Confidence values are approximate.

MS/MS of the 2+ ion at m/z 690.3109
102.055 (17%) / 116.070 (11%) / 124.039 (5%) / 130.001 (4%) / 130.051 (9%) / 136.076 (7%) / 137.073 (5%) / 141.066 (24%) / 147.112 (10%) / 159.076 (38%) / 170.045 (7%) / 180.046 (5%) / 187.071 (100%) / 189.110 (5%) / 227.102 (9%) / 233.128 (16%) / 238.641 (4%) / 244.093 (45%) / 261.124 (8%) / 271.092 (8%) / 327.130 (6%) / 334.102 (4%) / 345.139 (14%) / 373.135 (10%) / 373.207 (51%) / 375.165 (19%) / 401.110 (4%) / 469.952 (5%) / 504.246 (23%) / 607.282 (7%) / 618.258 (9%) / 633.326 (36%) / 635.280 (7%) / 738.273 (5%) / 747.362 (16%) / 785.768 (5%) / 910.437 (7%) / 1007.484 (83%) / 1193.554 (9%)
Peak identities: y1+ = 147.112, y3+ = 373.207, y5+ = 633.326, y6+ = 747.362, y7+ = 910.437, y8+ = 1007.484, y8++ = 504.246, y10+ = 1193.554, b2+ = 187.071, b3+ = 244.093, b4+ = 373.135, a2+ = 159.076, a4+ = 345.139, int(EP) = 227.102, int(PY-CO) = 233.128, int(PY) = 261.124, int(PYN) = 375.165, int(PYNPY) = 635.280, Imm-E = 102.055, Imm-Y = 136.076
Possible identities:
1. GEGEPYNPYPEK [almost certain]
Modifications: none | Formula: C62H86N14O22 | Calculated mass: 1378.6041 Da | Precursor error: +2.3 ppm | Share of listed intensity explained: 80% | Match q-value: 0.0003 | From protein: Uncharacterized protein (LOC112280399, A0A7I4DE27) | Protein's organism: Physcomitrium patens | Stretches of unproven order: G1-E2, P8-Y9, P10-E11

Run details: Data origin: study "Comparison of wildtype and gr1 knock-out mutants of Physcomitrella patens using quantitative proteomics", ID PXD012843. The sample was taken from Physcomitrium patens. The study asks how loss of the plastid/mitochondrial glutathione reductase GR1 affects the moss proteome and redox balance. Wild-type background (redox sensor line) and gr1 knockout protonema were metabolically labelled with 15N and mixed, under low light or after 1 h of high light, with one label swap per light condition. Proteins were subjected to digestion with trypsin. Fragmentation was carried out by HCD, with Q Exactive as the instrument.